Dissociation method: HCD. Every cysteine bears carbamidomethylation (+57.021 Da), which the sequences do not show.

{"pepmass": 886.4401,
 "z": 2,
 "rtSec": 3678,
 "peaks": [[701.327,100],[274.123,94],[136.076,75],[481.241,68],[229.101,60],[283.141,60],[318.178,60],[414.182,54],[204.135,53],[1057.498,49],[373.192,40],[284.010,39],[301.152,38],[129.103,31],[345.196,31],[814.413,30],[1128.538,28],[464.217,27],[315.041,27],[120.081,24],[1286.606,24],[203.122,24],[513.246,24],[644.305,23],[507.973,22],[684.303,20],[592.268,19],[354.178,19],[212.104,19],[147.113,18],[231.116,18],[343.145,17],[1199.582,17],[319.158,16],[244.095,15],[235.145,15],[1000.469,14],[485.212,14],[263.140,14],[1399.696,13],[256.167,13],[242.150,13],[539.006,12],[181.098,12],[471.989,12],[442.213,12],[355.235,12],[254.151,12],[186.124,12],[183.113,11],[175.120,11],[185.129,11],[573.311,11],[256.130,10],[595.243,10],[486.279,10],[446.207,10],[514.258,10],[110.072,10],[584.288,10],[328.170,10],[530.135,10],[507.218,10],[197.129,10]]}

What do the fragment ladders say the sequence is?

Precursor neutral mass is 1770.866 Da (m/z 886.4401, charge state 2+).

y series, reading in from the C-terminus, initial value water plus a proton (19.018):
y1 147.113: +128.095 = K
y2 204.135: +57.022 = G
y3 318.178: +114.043 = N
y4 481.241: +163.063 = Y
y5 644.305: +163.064 = Y
y6 701.327: +57.022 = G
y7 814.413: +113.086 = L/I
y9 1000.469: +186.056 = possibly A + D, or E + G
y10 1057.498: +57.029 = G
y11 1128.538: +71.040 = A
y12 1199.582: +71.044 = A
y13 1286.606: +87.024 = S
y14 1399.696: +113.090 = L/I
MH+ - last y ion: 372.18 = a gap consistent with W + W

b ions: N-terminus first, starting mass one proton (1.007):
b ion 274.123: +273.116 = possibly C(+57.02) + L/I, or S + W
b ion 373.192: +99.069 = V
b ion 486.279: +113.087 = L/I
b ion 573.311: +87.032 = S

The steps fix {273.116}VLSAAG{186.056}LGYYNGK, where a mass stands for residues that they leave open. Read L as L or I.

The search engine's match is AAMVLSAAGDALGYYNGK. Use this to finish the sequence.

AAM weighs 273.115, for the gap of 273.116.
DA weighs 186.064, for the gap of 186.056.
The peptide's calculated mass is 1770.861 Da.

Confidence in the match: firm
Matched peaks: y1-H2O 129.103; imm(Y) 136.076; y1 147.113; internal AL 185.129; y2-H2O 186.124; internal MV-CO 203.122; y2 204.135; internal MV 231.116; internal ALG 242.150; internal AGD 244.095; b3 274.123; y3-NH3 301.152; y3 318.178; a4 345.196; b4 373.192; y4-NH3 464.217; y4 481.241; b5 486.279; b6 573.311; y5 644.305; y6-NH3 684.303; y6 701.327; y7 814.413; y9 1000.469; y10 1057.498; y11 1128.538; y12 1199.582; y13 1286.606; y14 1399.696